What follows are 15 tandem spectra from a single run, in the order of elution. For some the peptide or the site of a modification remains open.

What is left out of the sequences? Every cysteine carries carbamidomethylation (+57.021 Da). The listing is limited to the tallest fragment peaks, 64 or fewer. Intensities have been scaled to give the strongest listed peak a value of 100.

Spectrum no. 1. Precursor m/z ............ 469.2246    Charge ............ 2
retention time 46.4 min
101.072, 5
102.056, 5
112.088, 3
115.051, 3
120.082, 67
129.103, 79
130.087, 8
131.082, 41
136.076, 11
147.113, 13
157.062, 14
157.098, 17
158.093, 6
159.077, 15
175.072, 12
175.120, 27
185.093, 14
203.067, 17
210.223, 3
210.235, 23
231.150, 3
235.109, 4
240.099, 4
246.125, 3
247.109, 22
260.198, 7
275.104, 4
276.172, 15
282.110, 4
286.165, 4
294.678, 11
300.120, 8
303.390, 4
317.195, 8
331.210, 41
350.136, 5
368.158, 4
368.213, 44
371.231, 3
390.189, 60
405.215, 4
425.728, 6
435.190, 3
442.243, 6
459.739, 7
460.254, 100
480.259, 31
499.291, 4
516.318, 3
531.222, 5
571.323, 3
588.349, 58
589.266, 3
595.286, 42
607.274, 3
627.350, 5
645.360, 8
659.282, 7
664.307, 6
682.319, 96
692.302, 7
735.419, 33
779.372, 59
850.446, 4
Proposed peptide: SAPSDYAAR
Assignment confidence: 0.99
Not ruled out: nothing close
Modified residues: none; Theoretical neutral mass: 936.4301 Da; Neutral mass: 936.435 Da
Assignments: 682.32 (y6), 390.19 (y7²⁺), 779.37 (y7), 595.29 (y5), 131.08 (a2), 480.26 (y4), 175.12 (y1), 159.08 (b2), 136.08 (immonium Y), 300.12 (internal PSD), 317.20 (y3), 664.31 (y6-H2O), 158.09 (y1-NH3), 282.11 (internal PSD-H2O), 112.09 (immonium R-NH3)
Probably co-isolated: SDFKEGVR (2+, m/z 469.24): 203.07 (b2), 331.21 (y3), 350.14 (b3), 460.25 (y4), 588.35 (y5), 607.27 (b5), 735.42 (y6), 850.45 (y7)

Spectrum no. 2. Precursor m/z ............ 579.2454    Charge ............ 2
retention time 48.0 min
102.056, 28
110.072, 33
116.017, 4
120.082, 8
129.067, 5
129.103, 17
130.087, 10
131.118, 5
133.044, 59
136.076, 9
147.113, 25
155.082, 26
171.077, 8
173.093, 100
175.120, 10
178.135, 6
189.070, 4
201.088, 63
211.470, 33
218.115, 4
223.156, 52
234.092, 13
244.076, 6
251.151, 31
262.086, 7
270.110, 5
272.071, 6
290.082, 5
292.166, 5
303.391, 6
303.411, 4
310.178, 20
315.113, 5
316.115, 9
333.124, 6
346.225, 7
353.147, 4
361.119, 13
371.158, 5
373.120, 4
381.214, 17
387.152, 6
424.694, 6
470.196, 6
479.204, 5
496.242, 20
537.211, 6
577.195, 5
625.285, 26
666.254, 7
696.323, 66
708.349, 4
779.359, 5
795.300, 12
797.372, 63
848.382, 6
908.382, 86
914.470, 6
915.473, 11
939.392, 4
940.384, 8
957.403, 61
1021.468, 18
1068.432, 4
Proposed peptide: AECTAEDAYK
Assignment confidence: 0.99
Not ruled out: nothing close
Modified residues: only the fixed ones; Theoretical neutral mass: 1156.4707 Da; Neutral mass: 1156.476 Da
Assignments: 173.09 (a2), 696.32 (y6), 797.37 (y7), 201.09 (b2), 957.40 (y8), 133.04 (immonium C(cam)), 102.06 (immonium E), 625.29 (y5), 147.11 (y1), 496.24 (y4), 310.18 (y2), 129.10 (y1-H2O), 381.21 (y3), 361.12 (b3), 234.09 (internal CT-CO), 130.09 (y1-NH3), 316.12 (internal AED), 136.08 (immonium Y), 940.38 (y8-NH3), 262.09 (internal CT), 244.08 (internal CT-H2O), 387.15 (internal AEDA), 333.12 (a3), 272.07 (internal EC-H2O), 470.20 (y8-H2O²⁺), 779.36 (y7-H2O), 292.17 (y2-H2O), 479.20 (y8²⁺), 290.08 (internal EC), 939.39 (y8-H2O), 1068.43 (y9-H2O)
Probably co-isolated: HILEESCDR (2+, m/z 579.77): 175.12 (y1), 251.15 (b2), 537.21 (y4), 666.25 (y5), 795.30 (y6), 908.38 (y7), 1021.47 (y8)

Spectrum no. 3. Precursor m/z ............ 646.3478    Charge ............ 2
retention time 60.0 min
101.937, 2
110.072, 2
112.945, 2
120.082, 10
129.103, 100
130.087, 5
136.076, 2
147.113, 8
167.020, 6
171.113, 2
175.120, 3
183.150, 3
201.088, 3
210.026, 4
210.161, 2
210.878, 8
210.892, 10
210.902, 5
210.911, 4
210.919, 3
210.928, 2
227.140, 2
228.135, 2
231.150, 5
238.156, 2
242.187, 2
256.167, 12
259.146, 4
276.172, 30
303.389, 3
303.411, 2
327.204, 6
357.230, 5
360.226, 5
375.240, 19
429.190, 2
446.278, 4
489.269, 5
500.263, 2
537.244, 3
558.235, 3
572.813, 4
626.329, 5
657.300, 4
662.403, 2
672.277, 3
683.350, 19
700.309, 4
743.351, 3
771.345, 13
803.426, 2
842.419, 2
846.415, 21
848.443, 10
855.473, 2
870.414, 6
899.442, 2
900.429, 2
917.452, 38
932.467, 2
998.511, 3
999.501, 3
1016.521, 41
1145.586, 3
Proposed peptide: FKVAYGHENVK
Assignment confidence: 0.99
Not ruled out: nothing close
Modified residues: none; Theoretical neutral mass: 1290.6721 Da; Neutral mass: 1290.681 Da
Assignments: 129.10 (y1-H2O), 1016.52 (y9), 917.45 (y8), 276.17 (b2), 846.42 (y7), 683.35 (y6), 375.24 (b3), 120.08 (immonium F), 147.11 (y1), 360.23 (y3), 489.27 (y4), 626.33 (y5), 130.09 (y1-NH3), 357.23 (b3-H2O), 572.81 (y10²⁺), 446.28 (b4), 259.15 (b2-NH3), 998.51 (y9-H2O), 999.50 (y9-NH3), 1145.59 (b10), 803.43 (b7), 110.07 (immonium H), 136.08 (immonium Y), 171.11 (internal VA), 899.44 (y8-H2O), 900.43 (y8-NH3), 932.47 (b8), 429.19 (internal AYGH)

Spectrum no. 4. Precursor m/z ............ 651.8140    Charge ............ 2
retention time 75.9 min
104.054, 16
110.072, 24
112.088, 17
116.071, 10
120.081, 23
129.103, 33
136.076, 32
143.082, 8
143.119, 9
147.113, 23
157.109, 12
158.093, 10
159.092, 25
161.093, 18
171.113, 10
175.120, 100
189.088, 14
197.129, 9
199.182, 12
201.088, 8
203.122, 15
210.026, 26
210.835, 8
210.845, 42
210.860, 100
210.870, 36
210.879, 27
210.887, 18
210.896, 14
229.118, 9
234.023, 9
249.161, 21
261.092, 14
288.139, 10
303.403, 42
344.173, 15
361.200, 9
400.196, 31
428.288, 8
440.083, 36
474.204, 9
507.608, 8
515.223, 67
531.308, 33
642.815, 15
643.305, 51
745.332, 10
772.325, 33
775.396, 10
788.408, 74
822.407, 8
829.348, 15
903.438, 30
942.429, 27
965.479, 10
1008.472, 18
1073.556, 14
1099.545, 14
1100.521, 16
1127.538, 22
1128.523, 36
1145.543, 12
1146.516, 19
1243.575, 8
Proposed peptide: RQDDGAEGLWR
Assignment confidence: 0.99
Not ruled out: nothing close
Modified residues: none; Theoretical neutral mass: 1301.6113 Da; Neutral mass: 1301.613 Da
Assignments: 175.12 (y1), 788.41 (y7), 515.22 (b4), 643.31 (parent-NH3²⁺), 1128.52 (b10), 772.33 (b7), 531.31 (y4), 400.20 (b3), 903.44 (y8), 942.43 (b9), 159.09 (immonium W), 1146.52 (y10), 112.09 (immonium R-NH3), 1100.52 (a10), 642.82 (parent-H2O²⁺), 829.35 (b8), 344.17 (y2-NH3), 157.11 (y1-H2O), 158.09 (y1-NH3), 171.11 (internal GL), 143.12 (internal GL-CO), 361.20 (y2), 201.09 (internal AE)

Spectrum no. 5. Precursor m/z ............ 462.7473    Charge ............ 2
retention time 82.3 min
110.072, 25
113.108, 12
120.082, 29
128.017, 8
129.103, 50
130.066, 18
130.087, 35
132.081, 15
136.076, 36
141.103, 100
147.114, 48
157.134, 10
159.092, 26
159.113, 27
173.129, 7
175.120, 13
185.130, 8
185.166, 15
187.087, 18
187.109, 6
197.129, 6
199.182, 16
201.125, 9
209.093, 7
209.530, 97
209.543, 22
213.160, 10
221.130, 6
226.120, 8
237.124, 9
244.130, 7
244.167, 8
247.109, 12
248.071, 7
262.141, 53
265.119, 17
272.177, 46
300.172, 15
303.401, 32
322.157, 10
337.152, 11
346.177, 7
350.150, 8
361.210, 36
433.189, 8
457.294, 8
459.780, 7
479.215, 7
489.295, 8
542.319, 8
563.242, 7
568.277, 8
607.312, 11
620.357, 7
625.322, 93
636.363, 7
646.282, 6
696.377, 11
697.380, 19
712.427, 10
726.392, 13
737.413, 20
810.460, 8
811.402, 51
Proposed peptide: IWYTVDK
Assignment confidence: 0.95
Not ruled out: nothing close
Modified residues: none; Theoretical neutral mass: 923.4753 Da; Neutral mass: 923.480 Da
Assignments: 625.32 (y5), 262.14 (y2), 811.40 (y6), 129.10 (y1-H2O), 147.11 (y1), 272.18 (a2), 136.08 (immonium Y), 361.21 (y3), 130.09 (y1-NH3), 159.09 (immonium W), 300.17 (b2), 607.31 (y5-H2O), 479.22 (internal YTVD), 244.13 (y2-H2O)

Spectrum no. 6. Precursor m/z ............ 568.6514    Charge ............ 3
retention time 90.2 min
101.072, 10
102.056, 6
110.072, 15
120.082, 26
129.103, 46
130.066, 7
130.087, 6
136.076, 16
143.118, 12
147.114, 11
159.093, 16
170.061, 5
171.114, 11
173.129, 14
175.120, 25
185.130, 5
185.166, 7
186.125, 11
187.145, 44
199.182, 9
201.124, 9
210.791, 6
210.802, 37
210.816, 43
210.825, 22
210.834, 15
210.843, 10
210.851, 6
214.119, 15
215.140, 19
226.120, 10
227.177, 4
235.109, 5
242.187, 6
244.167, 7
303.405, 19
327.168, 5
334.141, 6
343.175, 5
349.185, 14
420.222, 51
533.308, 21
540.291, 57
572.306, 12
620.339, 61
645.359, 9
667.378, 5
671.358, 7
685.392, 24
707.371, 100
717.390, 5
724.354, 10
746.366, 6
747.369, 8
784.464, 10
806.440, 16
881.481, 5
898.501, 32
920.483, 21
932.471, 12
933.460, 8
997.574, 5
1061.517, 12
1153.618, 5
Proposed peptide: LKDGASIVNVSSIASSR
Assignment confidence: 0.99
Not ruled out: nothing close
Modified residues: none; Theoretical neutral mass: 1702.9214 Da; Neutral mass: 1702.932 Da
Assignments: 707.37 (y7), 620.34 (y6), 420.22 (y4), 898.50 (b9), 175.12 (y1), 685.39 (b7), 533.31 (y5), 920.48 (y9), 806.44 (y8), 349.19 (y3), 572.31 (b6), 784.46 (b8), 242.19 (b2), 1153.62 (b12-H2O), 667.38 (b7-H2O), 997.57 (b10), 881.48 (b9-NH3)

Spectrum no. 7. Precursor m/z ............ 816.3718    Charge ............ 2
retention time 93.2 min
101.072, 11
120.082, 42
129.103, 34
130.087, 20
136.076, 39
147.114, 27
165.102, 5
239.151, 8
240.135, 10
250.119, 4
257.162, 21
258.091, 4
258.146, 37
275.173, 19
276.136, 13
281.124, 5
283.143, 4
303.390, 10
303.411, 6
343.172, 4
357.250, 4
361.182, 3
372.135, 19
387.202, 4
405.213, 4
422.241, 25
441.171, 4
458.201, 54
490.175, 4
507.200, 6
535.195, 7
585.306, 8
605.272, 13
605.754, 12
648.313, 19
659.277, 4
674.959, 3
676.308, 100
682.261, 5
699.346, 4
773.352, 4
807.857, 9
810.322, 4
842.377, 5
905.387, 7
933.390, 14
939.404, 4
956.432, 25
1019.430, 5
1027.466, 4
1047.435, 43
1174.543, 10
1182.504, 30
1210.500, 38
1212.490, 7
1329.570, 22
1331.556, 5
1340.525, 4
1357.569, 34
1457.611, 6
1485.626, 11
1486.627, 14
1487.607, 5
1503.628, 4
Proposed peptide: RGEDFAPCNYFQK
Assignment confidence: 0.99
Not ruled out: nothing close
Modified residues: only the fixed ones; Theoretical neutral mass: 1630.7198 Da; Neutral mass: 1630.729 Da
Assignments: 676.31 (b6), 458.20 (b4), 1047.44 (b9), 120.08 (immonium F), 136.08 (immonium Y), 1210.50 (b10), 258.15 (y2-NH3), 1357.57 (b11), 129.10 (y1-H2O), 1182.50 (a10), 147.11 (y1), 956.43 (y7), 422.24 (y3), 1329.57 (a11), 257.16 (y2-H2O), 130.09 (y1-NH3), 372.14 (internal PCN), 275.17 (y2), 648.31 (a6), 933.39 (b8), 1486.63 (b12 13C), 605.27 (b5), 276.14 (internal FQ), 605.75 (b10²⁺), 1485.63 (b12), 101.07 (immonium Q), 1174.54 (y9), 807.86 (parent-NH3²⁺), 585.31 (y4), 535.20 (internal PCNY), 1457.61 (y12-H2O), 699.35 (y5), 1027.47 (y8), 441.17 (b4-NH3), 258.09 (internal PC), 810.32 (internal PCNYFQ), 939.40 (y7-NH3), 659.28 (b6-NH3), 405.21 (y3-NH3), 343.17 (b3)

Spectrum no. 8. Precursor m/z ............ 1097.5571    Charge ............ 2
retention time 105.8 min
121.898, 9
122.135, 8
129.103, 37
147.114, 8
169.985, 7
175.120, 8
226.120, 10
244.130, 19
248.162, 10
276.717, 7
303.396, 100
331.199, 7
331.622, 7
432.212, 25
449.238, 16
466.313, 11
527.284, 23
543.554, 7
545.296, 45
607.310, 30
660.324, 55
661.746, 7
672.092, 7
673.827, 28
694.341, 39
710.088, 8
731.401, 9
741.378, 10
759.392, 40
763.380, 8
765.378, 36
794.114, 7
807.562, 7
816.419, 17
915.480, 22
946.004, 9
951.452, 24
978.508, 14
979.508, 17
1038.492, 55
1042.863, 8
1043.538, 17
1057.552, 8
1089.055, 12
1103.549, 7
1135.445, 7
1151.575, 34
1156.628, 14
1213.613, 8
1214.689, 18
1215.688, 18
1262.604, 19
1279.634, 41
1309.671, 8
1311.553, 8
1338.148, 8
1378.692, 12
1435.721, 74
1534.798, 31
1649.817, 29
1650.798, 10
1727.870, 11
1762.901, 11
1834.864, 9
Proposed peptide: TSDKLDVGVQLSWASGTSNTK
Assignment confidence: 0.99
Not ruled out: nothing close
Modified residues: none; Theoretical neutral mass: 2193.0913 Da; Neutral mass: 2193.100 Da
Assignments: 1435.72 (y14), 1038.49 (y10), 660.32 (b6), 545.30 (b5), 1279.63 (y12), 759.39 (b7), 694.34 (y7), 129.10 (y1-H2O), 765.38 (y8), 1151.58 (y11), 1534.80 (y15), 607.31 (y6), 1649.82 (y16), 432.21 (b4), 951.45 (y9), 527.28 (b5-H2O), 915.48 (b9), 1262.60 (y12-NH3), 244.13 (internal DK), 1043.54 (b10), 816.42 (b8), 449.24 (y4), 1156.63 (b11), 1378.69 (y13), 1089.06 (parent-NH3²⁺), 1762.90 (y17), 1727.87 (b17-H2O), 248.16 (y2), 741.38 (b7-H2O), 946.00 (y18²⁺), 731.40 (a7), 147.11 (y1)

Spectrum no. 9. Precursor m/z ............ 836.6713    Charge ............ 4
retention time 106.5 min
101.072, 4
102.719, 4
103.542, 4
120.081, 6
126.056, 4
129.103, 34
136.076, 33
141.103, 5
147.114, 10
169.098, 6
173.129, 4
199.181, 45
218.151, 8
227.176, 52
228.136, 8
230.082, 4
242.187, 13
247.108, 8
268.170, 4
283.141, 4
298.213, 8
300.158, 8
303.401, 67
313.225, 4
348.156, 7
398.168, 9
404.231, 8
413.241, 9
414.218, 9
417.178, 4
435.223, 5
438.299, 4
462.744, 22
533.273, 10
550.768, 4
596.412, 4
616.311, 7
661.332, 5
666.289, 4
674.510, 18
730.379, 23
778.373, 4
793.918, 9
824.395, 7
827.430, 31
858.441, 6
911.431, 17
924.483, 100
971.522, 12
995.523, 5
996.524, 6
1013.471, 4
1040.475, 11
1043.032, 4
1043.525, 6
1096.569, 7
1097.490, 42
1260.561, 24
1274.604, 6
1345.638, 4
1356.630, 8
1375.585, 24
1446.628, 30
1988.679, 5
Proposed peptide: LKAPFGDELPAKGFDPGQDTYTAPPPSGENVK
Assignment confidence: 0.90
Not ruled out: nothing close
Modified residues: none; Theoretical neutral mass: 3342.6408 Da; Neutral mass: 3342.656 Da
Assignments: 924.48 (y9), 129.10 (y1-H2O), 136.08 (immonium Y), 827.43 (y8), 730.38 (y7), 462.74 (y9²⁺), 242.19 (b2), 971.52 (b9), 147.11 (y1), 398.17 (internal DPGQ), 414.22 (y8²⁺), 793.92 (b15²⁺), 1096.57 (y11), 616.31 (internal PAKGFD), 120.08 (immonium F), 858.44 (b8), 1043.53 (b20²⁺ 13C), 995.52 (y10), 417.18 (internal PFGD), 313.23 (b3), 1043.03 (b20²⁺), 283.14 (internal PGQ), 101.07 (immonium Q)
Probably co-isolated: LLADYGESYQEWAK (2+, m/z 836.91): 218.15 (y2), 227.18 (b2), 298.21 (b3), 404.23 (y3), 413.24 (b4), 533.27 (y4), 661.33 (y5), 824.40 (y6), 911.43 (y7), 1040.48 (y8), 1097.49 (y9), 1260.56 (y10), 1375.59 (y11), 1446.63 (y12)

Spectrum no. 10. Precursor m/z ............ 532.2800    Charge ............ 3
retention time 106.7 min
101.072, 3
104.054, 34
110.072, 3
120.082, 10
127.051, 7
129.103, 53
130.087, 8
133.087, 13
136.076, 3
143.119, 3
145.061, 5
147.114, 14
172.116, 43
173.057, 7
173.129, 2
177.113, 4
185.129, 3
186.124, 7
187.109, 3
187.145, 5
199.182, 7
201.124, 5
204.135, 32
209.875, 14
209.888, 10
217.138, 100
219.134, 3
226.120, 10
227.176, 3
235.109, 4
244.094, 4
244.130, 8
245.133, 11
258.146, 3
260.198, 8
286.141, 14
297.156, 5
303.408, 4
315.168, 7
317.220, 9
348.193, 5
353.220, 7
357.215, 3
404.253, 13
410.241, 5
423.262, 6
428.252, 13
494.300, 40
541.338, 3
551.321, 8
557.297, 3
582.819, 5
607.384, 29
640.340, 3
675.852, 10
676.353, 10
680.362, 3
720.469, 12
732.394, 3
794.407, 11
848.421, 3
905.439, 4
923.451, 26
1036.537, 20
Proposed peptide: MIADKIENEFSIGK
Assignment confidence: 0.99
Not ruled out: nothing close
Modified residues: none; Theoretical neutral mass: 1593.8072 Da; Neutral mass: 1593.818 Da
Assignments: 217.14 (a2), 129.10 (y1-H2O), 104.05 (immonium M), 204.14 (y2), 923.45 (y8), 1036.54 (y9), 147.11 (y1), 428.25 (internal IADK), 404.25 (y4), 245.13 (b2), 794.41 (y7), 120.08 (immonium F), 676.35 (y12²⁺ 13C), 675.85 (y12²⁺), 317.22 (y3), 244.13 (internal DK), 551.32 (y5), 130.09 (y1-NH3), 315.17 (internal ADK), 186.12 (y2-H2O), 582.82 (y10²⁺), 348.19 (internal FSI), 201.12 (internal SI), 235.11 (internal FS), 244.09 (internal EN), 905.44 (y8-H2O), 732.39 (y13²⁺), 185.13 (internal IA), 680.36 (y6), 258.15 (internal SIG), 187.11 (y2-NH3), 640.34 (y11²⁺), 357.22 (internal DKI), 173.13 (internal SI-CO)

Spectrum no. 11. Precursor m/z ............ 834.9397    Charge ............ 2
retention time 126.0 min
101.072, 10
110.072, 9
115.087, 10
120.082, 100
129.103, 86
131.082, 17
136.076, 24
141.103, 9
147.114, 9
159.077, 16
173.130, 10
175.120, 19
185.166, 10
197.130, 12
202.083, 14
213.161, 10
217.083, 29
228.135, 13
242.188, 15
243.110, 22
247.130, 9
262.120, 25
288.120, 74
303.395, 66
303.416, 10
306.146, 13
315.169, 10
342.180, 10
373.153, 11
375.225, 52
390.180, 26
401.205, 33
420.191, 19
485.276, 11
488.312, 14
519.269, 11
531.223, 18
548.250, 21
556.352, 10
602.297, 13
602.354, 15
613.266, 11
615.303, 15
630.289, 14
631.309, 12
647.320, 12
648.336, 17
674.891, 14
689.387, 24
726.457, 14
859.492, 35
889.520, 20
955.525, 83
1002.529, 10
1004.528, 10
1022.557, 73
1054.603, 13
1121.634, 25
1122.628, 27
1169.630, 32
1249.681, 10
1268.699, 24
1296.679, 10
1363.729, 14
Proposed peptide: SAFNQVYGLSNLKLD
Assignment confidence: 0.99
Not ruled out: nothing close
Modified residues: none; Theoretical neutral mass: 1667.8519 Da; Neutral mass: 1667.865 Da
Assignments: 120.08 (immonium F), 1022.56 (y9), 375.23 (y3), 859.49 (y8), 1122.63 (y10 13C), 390.18 (internal FNQ), 1121.63 (y10), 689.39 (y6), 136.08 (immonium Y), 548.25 (b5), 420.19 (b4), 531.22 (b5-NH3), 131.08 (a2), 159.08 (b2), 602.35 (y5), 488.31 (y4), 630.29 (b6-NH3), 1363.73 (y12), 306.15 (b3), 647.32 (b6), 315.17 (internal LSN), 342.18 (internal NQV), 1249.68 (y11), 101.07 (immonium Q), 247.13 (y2)

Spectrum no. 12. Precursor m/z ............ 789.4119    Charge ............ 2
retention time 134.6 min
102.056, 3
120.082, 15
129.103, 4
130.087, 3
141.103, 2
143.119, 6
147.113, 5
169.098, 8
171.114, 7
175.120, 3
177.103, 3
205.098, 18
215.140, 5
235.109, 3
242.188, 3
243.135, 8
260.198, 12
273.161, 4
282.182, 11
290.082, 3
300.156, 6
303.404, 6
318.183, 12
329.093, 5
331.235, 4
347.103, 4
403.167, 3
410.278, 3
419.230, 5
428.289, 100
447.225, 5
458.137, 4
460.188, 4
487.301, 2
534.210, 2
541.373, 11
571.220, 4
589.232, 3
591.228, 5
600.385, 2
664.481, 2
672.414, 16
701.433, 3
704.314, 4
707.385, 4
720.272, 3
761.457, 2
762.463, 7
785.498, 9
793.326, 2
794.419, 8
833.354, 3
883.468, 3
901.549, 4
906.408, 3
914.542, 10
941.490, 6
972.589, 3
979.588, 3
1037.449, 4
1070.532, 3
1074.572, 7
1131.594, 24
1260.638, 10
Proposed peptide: FGLEGCEIMIPALK
Assignment confidence: 0.99
Not ruled out: nothing close
Modified residues: only the fixed ones; Theoretical neutral mass: 1576.7993 Da; Neutral mass: 1576.809 Da
Assignments: 428.29 (y4), 1131.59 (y10), 205.10 (b2), 672.41 (y6), 120.08 (immonium F), 318.18 (b3), 260.20 (y2), 541.37 (y5), 282.18 (internal IPA), 1260.64 (y11), 914.54 (y8), 785.50 (y7), 169.10 (internal PA), 243.14 (internal LE), 1074.57 (y9), 171.11 (internal GL), 300.16 (internal GLE), 143.12 (internal GL-CO), 147.11 (y1), 447.23 (b4), 329.09 (internal EGC-H2O), 419.23 (a4), 215.14 (internal LE-CO), 347.10 (internal EGC), 1037.45 (b9), 129.10 (y1-H2O), 460.19 (internal LEGC), 331.24 (y3), 130.09 (y1-NH3), 410.28 (y4-H2O), 403.17 (internal CEI), 177.10 (a2), 102.06 (immonium E), 906.41 (b8), 290.08 (internal CE), 242.19 (y2-H2O), 141.10 (internal PA-CO), 793.33 (b7), 534.21 (internal CEIM)
Probably co-isolated: DFVLHTAVNDGQEFSGSIFQR (3+, m/z 789.72): 175.12 (y1), 707.39 (y6), 794.42 (y7), 883.47 (b8), 941.49 (y8), 1070.53 (y9)

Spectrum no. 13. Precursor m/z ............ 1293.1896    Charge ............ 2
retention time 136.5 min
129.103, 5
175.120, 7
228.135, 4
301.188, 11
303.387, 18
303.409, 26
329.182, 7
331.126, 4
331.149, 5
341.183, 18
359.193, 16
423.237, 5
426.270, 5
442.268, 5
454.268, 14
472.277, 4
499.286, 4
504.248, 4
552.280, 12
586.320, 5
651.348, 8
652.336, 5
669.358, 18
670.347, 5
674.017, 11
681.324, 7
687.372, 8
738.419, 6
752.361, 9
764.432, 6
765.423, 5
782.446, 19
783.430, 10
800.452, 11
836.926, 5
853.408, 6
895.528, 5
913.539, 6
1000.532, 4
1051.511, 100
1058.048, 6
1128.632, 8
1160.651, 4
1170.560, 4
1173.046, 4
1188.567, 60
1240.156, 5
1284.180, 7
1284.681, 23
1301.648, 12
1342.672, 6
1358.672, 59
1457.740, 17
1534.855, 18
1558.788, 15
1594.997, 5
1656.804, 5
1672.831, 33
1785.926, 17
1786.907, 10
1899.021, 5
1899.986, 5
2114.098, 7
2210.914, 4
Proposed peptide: SGLTINTLINTVGIHPTTAEEFTR
Assignment confidence: 0.99
Not ruled out: nothing close
Modified residues: none; Theoretical neutral mass: 2584.3497 Da; Neutral mass: 2584.365 Da
Assignments: 1051.51 (y9), 1188.57 (y10), 1358.67 (y12), 1672.83 (y15), 1284.68 (parent-NH3²⁺), 782.45 (b8-H2O), 669.36 (b7-H2O), 1534.86 (b15), 341.18 (b4-H2O), 1785.93 (y16), 1457.74 (y13), 359.19 (b4), 1558.79 (y14), 454.27 (b5-H2O), 1301.65 (y11), 552.28 (y4), 800.45 (b8), 783.43 (b8-NH3), 752.36 (y6), 687.37 (b7), 1128.63 (b11), 1284.18 (parent-H2O²⁺), 329.18 (internal TIN), 175.12 (y1), 2114.10 (y19), 681.32 (y5), 853.41 (y7), 913.54 (b9), 670.35 (b7-NH3), 586.32 (b6), 1899.02 (y17), 442.27 (internal LTIN), 423.24 (y3), 895.53 (b9-H2O), 836.93 (y15²⁺), 472.28 (b5), 1170.56 (y10-H2O), 228.14 (internal IN), 1000.53 (y18²⁺)

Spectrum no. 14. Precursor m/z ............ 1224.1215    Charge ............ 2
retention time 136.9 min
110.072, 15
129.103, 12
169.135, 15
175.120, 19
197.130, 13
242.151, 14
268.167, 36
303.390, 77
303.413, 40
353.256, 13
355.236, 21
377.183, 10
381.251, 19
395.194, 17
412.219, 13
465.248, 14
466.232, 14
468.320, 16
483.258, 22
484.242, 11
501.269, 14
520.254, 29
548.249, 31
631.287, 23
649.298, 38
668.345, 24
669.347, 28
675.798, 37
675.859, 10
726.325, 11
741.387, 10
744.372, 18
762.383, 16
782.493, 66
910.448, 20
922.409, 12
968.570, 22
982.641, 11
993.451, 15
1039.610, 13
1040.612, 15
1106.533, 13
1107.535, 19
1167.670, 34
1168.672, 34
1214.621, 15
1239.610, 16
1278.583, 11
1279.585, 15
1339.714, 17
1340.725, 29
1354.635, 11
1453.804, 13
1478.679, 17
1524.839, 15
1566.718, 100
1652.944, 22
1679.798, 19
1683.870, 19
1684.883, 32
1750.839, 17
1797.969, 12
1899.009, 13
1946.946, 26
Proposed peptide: QLSTAPVALPDDLTDLAQMEYR
Assignment confidence: 0.90
Not ruled out: nothing close
Modified residues: none; Theoretical neutral mass: 2446.2050 Da; Neutral mass: 2446.228 Da
Assignments: 1566.72 (y13), 268.17 (internal APV), 1946.95 (y17), 483.26 (b5-H2O), 910.45 (y7), 1679.80 (y14), 381.25 (internal PVAL), 175.12 (y1), 1750.84 (y15), 1239.61 (y10), 242.15 (b2), 501.27 (b5), 412.22 (b4-H2O), 484.24 (b5-NH3), 1354.64 (y11), 726.33 (y5)

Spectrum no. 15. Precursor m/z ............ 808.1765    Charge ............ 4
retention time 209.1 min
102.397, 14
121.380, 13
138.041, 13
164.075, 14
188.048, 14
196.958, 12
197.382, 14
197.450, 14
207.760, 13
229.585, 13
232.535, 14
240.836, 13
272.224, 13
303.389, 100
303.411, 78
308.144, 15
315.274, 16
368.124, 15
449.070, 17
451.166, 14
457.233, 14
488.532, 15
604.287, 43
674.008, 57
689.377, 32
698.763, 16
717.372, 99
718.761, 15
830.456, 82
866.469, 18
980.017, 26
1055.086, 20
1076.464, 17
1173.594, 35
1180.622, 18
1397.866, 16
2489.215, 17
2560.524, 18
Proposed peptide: ARDFNIILDDVSLTELSFGKEYTAAIEAK
Assignment confidence: 0.60
Not ruled out: nothing close
Neutral mass: 3228.677 Da
Assignments: 717.37 (b6), 830.46 (b7), 604.29 (b5), 1173.59 (b10), 689.38 (a6), 866.47 (y8), 1180.62 (y11), 457.23 (internal ILDD)

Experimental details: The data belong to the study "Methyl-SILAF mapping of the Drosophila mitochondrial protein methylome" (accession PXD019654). Sampled organism(s): Drosophila melanogaster. Proteins were subjected to digestion with trypsin. The spectra were recorded with HCD fragmentation.